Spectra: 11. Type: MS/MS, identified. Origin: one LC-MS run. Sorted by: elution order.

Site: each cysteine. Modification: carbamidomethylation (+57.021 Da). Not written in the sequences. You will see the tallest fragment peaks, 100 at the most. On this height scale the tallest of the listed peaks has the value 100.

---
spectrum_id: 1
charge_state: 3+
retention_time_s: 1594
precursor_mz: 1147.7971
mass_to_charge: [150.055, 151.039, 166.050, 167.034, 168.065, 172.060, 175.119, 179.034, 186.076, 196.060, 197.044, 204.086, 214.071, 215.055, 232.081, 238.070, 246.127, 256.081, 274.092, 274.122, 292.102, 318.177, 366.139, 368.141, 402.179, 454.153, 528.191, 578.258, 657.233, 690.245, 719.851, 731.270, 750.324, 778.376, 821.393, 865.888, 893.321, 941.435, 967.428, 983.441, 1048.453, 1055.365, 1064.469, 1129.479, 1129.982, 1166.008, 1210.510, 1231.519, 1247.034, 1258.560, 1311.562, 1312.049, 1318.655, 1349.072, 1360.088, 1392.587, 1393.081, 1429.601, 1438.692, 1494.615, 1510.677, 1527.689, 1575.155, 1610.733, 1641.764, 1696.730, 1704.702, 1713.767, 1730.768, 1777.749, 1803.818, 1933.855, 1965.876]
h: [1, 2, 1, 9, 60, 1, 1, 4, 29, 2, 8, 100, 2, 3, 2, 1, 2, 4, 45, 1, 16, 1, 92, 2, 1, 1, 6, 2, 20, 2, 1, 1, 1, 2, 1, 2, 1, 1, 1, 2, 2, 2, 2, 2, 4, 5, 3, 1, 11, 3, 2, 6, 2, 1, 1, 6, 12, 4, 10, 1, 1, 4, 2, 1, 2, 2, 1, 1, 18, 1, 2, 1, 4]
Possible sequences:
#1 CIQAN(+1913.68)YSLMENGK (90%)
Annotated peaks: y3 (318.18) | y5 (578.26) | y7 (778.38) | y8 (941.44) | b2 (274.12) | b3 (402.18) | b6 (750.32) | b10 (1210.51) | a2 (246.13) | ox HexNAc-2H2O (168.07) | ox HexNAc-H2O (186.08) | ox HexNAc (204.09) | ox NeuAc-H2O (274.09) | ox NeuAc (292.10) | ox HexHexNAc (366.14) | ox Hex2HexNAc (528.19) | ox HexHexNAcNeuAc (657.23) | Y1^2 (865.89) | Y2^2 (967.43) | Y3^2 (1048.45) | Y4^2 (1129.48) | Y0 (1527.69) | Y1 (1730.77) | Y2 (1933.86) | Y4^2 isotope (1129.98)

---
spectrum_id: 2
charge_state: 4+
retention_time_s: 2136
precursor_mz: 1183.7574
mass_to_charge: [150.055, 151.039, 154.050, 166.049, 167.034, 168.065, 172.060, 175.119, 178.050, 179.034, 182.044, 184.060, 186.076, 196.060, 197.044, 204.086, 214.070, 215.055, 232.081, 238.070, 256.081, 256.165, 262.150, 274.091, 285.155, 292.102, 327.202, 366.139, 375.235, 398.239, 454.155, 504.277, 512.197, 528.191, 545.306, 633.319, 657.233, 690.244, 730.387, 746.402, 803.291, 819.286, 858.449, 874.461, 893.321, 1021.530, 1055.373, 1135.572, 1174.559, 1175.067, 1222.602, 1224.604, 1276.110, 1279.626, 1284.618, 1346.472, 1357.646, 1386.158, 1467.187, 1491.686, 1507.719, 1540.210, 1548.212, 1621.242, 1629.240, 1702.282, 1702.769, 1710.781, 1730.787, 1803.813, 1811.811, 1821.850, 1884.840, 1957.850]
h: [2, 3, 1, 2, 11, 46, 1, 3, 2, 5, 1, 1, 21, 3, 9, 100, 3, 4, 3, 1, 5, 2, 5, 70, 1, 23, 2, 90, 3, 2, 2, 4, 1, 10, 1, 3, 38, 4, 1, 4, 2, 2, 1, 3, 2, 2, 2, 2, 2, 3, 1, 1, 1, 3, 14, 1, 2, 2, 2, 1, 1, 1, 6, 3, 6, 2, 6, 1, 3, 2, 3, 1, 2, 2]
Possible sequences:
#1 AALAAFNAQNNGSNFQLEEISR carrying about 2367 Da of N-glycan of unsettled composition (90%)
Annotated peaks: y1 (175.12) | y2 (262.15) | y3 (375.24) | y4 (504.28) | y5 (633.32) | y6 (746.40) | y7 (874.46) | y8 (1021.53) | y9 (1135.57) | y10 (1222.60) | y11 (1279.63) | y13 (1507.72) | b3 (256.17) | b4 (327.20) | b5 (398.24) | b6 (545.31) | b8 (730.39) | b9 (858.45) | b15 (1491.69) | y16-NH3 (1803.81) | ox HexNAc-2H2O (168.07) | ox HexNAc-H2O (186.08) | ox HexNAc (204.09) | ox NeuAc-H2O (274.09) | ox NeuAc (292.10) | ox HexHexNAc (366.14) | ox Hex2HexNAc (528.19) | ox HexHexNAcNeuAc (657.23) | Y1^2 (1284.62) | Y2^2 (1386.16) | Y3^2 (1467.19) | Y4^2 (1548.21) | Y5^2 (1629.24)

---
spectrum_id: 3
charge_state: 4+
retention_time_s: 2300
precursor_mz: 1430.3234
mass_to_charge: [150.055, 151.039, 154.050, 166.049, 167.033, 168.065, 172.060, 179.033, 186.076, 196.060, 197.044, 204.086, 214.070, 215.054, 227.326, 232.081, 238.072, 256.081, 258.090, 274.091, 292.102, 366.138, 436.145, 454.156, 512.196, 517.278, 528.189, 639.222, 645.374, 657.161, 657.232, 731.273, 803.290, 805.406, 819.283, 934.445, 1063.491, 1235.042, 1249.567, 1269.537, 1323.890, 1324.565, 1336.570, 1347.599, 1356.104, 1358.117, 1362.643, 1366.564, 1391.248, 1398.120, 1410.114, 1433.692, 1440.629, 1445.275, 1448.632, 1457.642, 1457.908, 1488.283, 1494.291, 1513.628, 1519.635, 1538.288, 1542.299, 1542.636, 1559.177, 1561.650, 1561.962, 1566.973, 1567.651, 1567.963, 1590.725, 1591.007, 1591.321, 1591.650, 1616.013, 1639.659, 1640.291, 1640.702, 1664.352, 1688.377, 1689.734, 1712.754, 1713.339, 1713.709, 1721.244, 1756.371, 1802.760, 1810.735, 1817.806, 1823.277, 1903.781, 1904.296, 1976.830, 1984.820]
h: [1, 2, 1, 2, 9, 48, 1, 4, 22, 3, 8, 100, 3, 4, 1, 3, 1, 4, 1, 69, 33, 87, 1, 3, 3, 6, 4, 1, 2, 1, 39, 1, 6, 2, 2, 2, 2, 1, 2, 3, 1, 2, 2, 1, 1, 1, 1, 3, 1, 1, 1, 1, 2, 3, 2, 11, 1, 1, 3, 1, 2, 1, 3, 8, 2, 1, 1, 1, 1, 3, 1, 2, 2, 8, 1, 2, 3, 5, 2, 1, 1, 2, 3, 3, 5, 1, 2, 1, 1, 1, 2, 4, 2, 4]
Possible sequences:
#1 ELPGVCN(+3007.06)ETM(+15.99)MALWEECKPCLK (90%)
Annotated peaks: y4 (517.28) | y5 (645.37) | y6 (805.41) | y7 (934.45) | y8 (1063.49) | y9 (1249.57) | y10 (1362.64) | y11 (1433.69) | y20^2 (1235.04) | ox HexNAc-2H2O (168.07) | ox HexNAc-H2O (186.08) | ox HexNAc (204.09) | ox NeuAc-H2O (274.09) | ox NeuAc (292.10) | ox HexHexNAc (366.14) | ox HexHexNAcFuc (512.20) | ox Hex2HexNAc (528.19) | ox HexHexNAcNeuAc (657.23) | Y0^2 (1356.10) | Y1^2 (1457.64) | Y2^2 (1559.18) | Y4^2 (1721.24) | internal PC (258.09)

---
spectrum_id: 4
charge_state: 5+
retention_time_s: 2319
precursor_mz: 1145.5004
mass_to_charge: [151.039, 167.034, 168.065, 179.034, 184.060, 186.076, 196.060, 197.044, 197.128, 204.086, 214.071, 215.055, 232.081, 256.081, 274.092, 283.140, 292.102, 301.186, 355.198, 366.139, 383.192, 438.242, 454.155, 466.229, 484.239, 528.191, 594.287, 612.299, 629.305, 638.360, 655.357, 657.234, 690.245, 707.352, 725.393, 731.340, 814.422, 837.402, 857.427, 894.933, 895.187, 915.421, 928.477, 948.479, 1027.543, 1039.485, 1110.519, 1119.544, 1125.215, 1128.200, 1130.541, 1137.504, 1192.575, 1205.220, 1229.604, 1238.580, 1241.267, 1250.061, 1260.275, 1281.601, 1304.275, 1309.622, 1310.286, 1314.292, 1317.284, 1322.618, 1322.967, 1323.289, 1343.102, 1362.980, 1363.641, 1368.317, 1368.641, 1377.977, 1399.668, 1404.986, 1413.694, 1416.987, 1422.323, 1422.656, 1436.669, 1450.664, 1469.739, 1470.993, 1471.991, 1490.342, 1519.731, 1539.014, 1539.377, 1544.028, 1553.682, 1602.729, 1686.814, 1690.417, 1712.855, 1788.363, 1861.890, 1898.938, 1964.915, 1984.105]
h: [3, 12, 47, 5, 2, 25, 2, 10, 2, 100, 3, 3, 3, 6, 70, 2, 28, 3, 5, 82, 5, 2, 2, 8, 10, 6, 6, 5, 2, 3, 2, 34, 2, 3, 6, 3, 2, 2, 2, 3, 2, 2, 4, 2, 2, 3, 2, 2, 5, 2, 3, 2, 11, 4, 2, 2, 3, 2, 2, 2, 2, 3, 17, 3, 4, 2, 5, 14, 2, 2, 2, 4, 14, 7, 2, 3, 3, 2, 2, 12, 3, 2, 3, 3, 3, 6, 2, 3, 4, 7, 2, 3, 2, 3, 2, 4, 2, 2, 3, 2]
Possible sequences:
#1 FSLLGHASISCTVEN(+2350.83)ETIGVWRPSPPTCEK (90%)
Annotated peaks: y6 (731.34) | y8 (915.42) | y10^2 (629.31) | y12 (1413.69) | y12^2 (707.35) | y14^2 (814.42) | b6 (655.36) | b22^2 (1229.60) | ox HexNAc-2H2O (168.07) | ox HexNAc-H2O (186.08) | ox HexNAc (204.09) | ox NeuAc-H2O (274.09) | ox NeuAc (292.10) | ox HexHexNAc (366.14) | ox Hex2HexNAc (528.19) | ox HexHexNAcNeuAc (657.23) | Y1^3 (1192.58) | Y1+Fuc^3 (1241.27) | Y2^3 (1260.28) | Y3^3 (1314.29) | Y4^3 (1368.32) | Y5^3 (1422.32) | Y0^2 (1686.81) | Y1^2 (1788.36) | internal SPPT (383.19) | internal RPSP (438.24) | Y4^3 isotope (1368.64)

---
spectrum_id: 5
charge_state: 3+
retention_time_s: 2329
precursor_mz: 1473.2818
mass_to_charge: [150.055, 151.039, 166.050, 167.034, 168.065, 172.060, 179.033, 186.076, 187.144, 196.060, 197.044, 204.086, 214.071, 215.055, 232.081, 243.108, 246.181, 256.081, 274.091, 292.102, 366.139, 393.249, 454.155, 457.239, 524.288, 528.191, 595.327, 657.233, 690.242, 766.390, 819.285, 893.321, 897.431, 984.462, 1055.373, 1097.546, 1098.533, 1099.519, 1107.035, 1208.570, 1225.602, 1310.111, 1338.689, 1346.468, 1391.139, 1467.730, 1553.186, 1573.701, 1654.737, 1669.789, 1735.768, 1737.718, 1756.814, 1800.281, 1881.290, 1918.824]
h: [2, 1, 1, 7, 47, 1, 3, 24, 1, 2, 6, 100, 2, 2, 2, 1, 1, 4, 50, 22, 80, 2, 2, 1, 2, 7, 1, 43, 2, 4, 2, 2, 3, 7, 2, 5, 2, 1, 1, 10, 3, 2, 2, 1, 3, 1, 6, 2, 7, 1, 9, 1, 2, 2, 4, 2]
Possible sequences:
#1 TLN(+2204.77)QSSDELQLSMGNAMFVK (90%)
Annotated peaks: y2 (246.18) | y3 (393.25) | y4 (524.29) | y5 (595.33) | y7 (766.39) | y8 (897.43) | y9 (984.46) | y10 (1097.55) | y11 (1225.60) | y12 (1338.69) | y13 (1467.73) | y15 (1669.79) | y16 (1756.81) | b4 (457.24) | y11-NH3 (1208.57) | a2 (187.14) | ox HexNAc-2H2O (168.07) | ox HexNAc-H2O (186.08) | ox HexNAc (204.09) | ox NeuAc-H2O (274.09) | ox NeuAc (292.10) | ox HexHexNAc (366.14) | ox Hex2HexNAc (528.19) | ox HexHexNAcNeuAc (657.23) | Y0^2 (1107.04) | Y2^2 (1310.11) | Y3^2 (1391.14) | Y5^2 (1553.19) | internal NQ (243.11)

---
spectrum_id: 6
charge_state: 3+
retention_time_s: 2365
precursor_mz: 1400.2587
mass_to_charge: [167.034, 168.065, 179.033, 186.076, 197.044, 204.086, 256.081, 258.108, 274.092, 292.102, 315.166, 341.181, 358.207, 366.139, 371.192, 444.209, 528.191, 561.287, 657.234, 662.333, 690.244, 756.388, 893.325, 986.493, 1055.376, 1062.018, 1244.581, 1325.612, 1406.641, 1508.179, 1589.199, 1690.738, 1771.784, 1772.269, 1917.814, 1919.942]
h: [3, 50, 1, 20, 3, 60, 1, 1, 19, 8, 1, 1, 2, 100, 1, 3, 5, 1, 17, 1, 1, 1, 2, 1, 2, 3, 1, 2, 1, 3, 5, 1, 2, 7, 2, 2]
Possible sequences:
#1 SVQEIQATFFYFTPN(+2278.81)K (90%)
Annotated peaks: y3 (358.21) | b3 (315.17) | b4 (444.21) | b7 (756.39) | y3-NH3 (341.18) | b9-H2O (986.49) | ox HexNAc-2H2O (168.07) | ox HexNAc-H2O (186.08) | ox HexNAc (204.09) | ox NeuAc-H2O (274.09) | ox NeuAc (292.10) | ox HexHexNAc (366.14) | ox Hex2HexNAc (528.19) | ox HexHexNAcNeuAc (657.23) | Y1^2 (1062.02) | Y3^2 (1244.58) | Y4^2 (1325.61) | Y5^2 (1406.64) | Y0 (1919.94) | internal QE (258.11) | internal QEI (371.19)

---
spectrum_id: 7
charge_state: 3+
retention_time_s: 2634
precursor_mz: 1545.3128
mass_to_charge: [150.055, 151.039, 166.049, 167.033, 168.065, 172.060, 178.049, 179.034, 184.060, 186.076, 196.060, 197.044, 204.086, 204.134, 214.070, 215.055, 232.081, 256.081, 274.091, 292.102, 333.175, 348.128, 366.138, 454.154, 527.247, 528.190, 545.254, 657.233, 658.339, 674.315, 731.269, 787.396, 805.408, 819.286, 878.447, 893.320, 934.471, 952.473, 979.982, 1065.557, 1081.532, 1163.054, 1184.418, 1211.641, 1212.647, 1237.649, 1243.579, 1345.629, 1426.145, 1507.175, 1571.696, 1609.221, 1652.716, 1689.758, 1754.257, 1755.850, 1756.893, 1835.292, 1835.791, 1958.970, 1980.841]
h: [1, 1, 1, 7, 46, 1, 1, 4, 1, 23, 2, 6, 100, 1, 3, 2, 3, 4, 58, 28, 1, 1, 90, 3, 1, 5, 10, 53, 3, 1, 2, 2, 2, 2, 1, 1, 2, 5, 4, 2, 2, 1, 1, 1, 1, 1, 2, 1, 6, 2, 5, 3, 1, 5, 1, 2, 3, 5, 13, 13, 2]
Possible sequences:
#1 YLGNATAIFFLPDEGK, glycosylated (about 2878 Da of glycan, composition uncertain) (90%)
Annotated peaks: y2 (204.13) | y3 (333.18) | y5 (545.25) | y6 (658.34) | y7 (805.41) | y8 (952.47) | y9 (1065.56) | y11 (1237.65) | b11 (1211.64) | y5-H2O (527.25) | b7-NH3 (674.32) | b8-NH3 (787.40) | b9-NH3 (934.47) | b10-NH3 (1081.53) | ox HexNAc-2H2O (168.07) | ox HexNAc-H2O (186.08) | ox HexNAc (204.09) | ox NeuAc-H2O (274.09) | ox NeuAc (292.10) | ox HexHexNAc (366.14) | ox Hex2HexNAc (528.19) | ox HexHexNAcNeuAc (657.23) | Y0^2 (878.45) | Y1^2 (979.98) | Y4^2 (1243.58) | Y1 (1958.97) | b11 isotope (1212.65)

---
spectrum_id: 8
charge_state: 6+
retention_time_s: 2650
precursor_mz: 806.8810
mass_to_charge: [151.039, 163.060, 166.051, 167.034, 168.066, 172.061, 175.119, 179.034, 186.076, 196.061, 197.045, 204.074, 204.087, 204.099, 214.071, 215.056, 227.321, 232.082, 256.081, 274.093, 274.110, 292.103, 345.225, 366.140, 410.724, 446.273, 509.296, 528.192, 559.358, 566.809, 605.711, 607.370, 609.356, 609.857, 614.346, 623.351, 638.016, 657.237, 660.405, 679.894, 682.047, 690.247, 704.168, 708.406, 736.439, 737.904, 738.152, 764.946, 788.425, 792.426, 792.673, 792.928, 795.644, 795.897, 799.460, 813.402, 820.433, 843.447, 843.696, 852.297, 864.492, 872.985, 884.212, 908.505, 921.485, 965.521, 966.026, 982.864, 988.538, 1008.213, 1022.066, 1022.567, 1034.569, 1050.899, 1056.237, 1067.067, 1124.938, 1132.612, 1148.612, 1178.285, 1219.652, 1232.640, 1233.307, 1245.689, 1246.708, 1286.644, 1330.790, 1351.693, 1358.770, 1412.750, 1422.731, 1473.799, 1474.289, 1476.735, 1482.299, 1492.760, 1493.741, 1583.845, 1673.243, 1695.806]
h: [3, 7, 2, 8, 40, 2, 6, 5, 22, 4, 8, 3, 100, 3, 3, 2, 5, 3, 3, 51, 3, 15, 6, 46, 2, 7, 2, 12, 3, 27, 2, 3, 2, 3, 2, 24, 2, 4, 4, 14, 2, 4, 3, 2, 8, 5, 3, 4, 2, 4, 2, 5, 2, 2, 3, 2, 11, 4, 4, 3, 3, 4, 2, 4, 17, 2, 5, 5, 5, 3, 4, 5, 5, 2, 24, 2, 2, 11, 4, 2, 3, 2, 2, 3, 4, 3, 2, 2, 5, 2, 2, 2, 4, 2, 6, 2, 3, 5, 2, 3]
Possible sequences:
#1 LSLHRPALEDLLLGSEAN(+1872.65)LTCTLTGLR (90%)
Annotated peaks: y1 (175.12) | y3 (345.23) | y4 (446.27) | y5 (559.36) | y6 (660.41) | y7 (820.43) | y7^2 (410.72) | y8 (921.49) | y9 (1034.57) | y10 (1148.61) | y11 (1219.65) | b5 (607.37) | b9^2 (509.30) | b10 (1132.61) | b10^2 (566.81) | b11 (1245.69) | b11^2 (623.35) | b12 (1358.77) | b12^2 (679.89) | b13^2 (736.44) | b14^2 (764.95) | b16^2 (872.99) | b17^2 (908.51) | b18^2 (965.52) | b19^2 (1022.07) | b11-H2O^2 (614.35) | b15-H2O^2 (799.46) | a12 (1330.79) | ox HexNAc-2H2O (168.07) | ox HexNAc-H2O (186.08) | ox HexNAc (204.09) | ox NeuAc-H2O (274.09) | ox NeuAc (292.10) | ox HexHexNAc (366.14) | ox Hex2HexNAc (528.19) | ox HexHexNAcNeuAc (657.24) | Y1^4 (792.43) | Y0^3 (988.54) | Y1^3 (1056.24) | Y0^2 (1482.30) | Y1^2 (1583.85) | Y1^4 isotope (792.67) | Y1^4 2nd isotope (792.93) | b18^2 isotope (966.03) | b19^2 isotope (1022.57)

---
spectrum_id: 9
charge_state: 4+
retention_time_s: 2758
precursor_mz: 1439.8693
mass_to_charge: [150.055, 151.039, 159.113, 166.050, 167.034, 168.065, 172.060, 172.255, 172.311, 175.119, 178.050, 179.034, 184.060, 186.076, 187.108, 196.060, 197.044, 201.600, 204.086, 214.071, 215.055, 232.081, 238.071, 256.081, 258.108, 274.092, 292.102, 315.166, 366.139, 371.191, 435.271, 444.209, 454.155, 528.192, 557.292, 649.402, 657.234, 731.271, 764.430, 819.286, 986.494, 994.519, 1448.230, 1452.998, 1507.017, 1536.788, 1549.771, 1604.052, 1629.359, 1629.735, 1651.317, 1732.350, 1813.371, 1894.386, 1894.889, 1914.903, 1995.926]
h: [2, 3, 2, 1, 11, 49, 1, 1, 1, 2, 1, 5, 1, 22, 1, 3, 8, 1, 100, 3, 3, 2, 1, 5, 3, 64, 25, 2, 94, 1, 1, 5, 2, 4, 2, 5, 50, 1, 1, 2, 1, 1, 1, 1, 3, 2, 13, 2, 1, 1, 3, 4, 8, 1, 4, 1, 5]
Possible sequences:
#1 SVQEIQATFFYFTPN(+2861.00)KTEDTIFLR (90%)
Annotated peaks: y1 (175.12) | y3 (435.27) | y5 (649.40) | y6 (764.43) | y8 (994.52) | b2 (187.11) | b3 (315.17) | b4 (444.21) | b5 (557.29) | b9-H2O (986.49) | a2 (159.11) | ox HexNAc-2H2O (168.07) | ox HexNAc-H2O (186.08) | ox HexNAc (204.09) | ox NeuAc-H2O (274.09) | ox NeuAc (292.10) | ox HexHexNAc (366.14) | ox Hex2HexNAc (528.19) | ox HexHexNAcNeuAc (657.23) | Y0^2 (1448.23) | Y1^2 (1549.77) | Y2^2 (1651.32) | Y3^2 (1732.35) | Y4^2 (1813.37) | Y5^2 (1894.39) | internal QE (258.11) | internal QEI (371.19) | Y5^2 isotope (1894.89)

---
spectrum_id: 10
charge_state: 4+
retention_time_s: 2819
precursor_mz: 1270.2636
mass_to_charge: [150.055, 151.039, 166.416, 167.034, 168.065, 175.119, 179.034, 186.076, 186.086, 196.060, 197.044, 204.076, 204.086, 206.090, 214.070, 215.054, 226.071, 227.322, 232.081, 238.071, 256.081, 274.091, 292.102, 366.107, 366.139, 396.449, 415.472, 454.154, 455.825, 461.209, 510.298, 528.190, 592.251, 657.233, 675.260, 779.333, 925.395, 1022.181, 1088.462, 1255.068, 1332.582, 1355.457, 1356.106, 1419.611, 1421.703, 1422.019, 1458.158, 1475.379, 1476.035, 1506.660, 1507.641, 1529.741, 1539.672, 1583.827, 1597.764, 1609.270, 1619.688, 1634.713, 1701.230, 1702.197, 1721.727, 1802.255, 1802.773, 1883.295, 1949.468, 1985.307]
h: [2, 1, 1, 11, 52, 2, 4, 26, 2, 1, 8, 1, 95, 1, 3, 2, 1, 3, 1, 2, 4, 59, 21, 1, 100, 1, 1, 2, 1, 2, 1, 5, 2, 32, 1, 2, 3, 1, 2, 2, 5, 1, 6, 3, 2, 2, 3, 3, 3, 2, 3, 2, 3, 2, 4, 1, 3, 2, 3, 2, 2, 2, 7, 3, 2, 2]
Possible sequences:
#1 QLEEFLN(+2569.90)QSSPFYFWMNGDR (90%)
Annotated peaks: y1 (175.12) | y4 (461.21) | y5 (592.25) | y7 (925.40) | y8 (1088.46) | y10 (1332.58) | y11 (1419.61) | y12 (1506.66) | y13 (1634.71) | ox HexNAc-2H2O (168.07) | ox HexNAc-H2O (186.08) | ox HexNAc (204.09) | ox NeuAc-H2O (274.09) | ox NeuAc (292.10) | ox HexHexNAc (366.14) | ox Hex2HexNAc (528.19) | ox HexHexNAcNeuAc (657.23) | Y1^2 (1356.11) | Y4^2 (1619.69)

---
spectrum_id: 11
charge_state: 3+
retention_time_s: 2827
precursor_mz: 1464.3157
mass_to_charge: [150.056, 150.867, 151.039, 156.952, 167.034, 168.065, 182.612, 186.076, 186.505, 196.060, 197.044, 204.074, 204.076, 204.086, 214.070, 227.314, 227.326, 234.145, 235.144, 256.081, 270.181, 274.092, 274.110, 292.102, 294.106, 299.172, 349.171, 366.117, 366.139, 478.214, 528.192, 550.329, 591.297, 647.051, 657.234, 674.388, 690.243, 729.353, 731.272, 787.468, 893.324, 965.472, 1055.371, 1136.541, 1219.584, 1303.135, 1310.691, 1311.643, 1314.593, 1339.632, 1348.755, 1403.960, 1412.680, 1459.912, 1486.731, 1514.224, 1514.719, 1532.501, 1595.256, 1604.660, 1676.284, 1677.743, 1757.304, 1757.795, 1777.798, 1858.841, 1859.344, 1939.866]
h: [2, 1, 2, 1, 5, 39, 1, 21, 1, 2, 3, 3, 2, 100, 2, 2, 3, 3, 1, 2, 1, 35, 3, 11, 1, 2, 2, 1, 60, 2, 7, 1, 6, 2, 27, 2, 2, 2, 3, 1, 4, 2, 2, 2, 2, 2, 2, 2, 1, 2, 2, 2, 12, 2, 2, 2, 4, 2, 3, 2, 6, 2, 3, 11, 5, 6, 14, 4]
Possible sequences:
#1 VYLQGLIDCYLFGNSSTVLEDSK, glycosylated (about 1769 Da of glycan, composition uncertain), taking the precursor as the M+1 isotope peak (90%)
Annotated peaks: y2 (234.15) | y3 (349.17) | y4 (478.21) | y5 (591.30) | y9 (965.47) | y11 (1136.54) | b6 (674.39) | b7 (787.47) | a2 (235.14) | ox HexNAc-2H2O (168.07) | ox HexNAc-H2O (186.08) | ox HexNAc (204.09) | ox HexHexNAc (366.14) | ox Hex2HexNAc (528.19) | Y1^2 (1412.68) | Y2^2 (1514.22) | Y3^2 (1595.26) | Y4^2 (1676.28) | Y5^2 (1757.30) | internal LQG (299.17) | Y2^2 isotope (1514.72)

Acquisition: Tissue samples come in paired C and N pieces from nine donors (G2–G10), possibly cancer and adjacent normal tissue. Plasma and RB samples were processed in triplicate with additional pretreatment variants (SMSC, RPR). Sample conditions: material: plasma. Protein cleavage by trypsin. MS/MS fragmentation: HCD.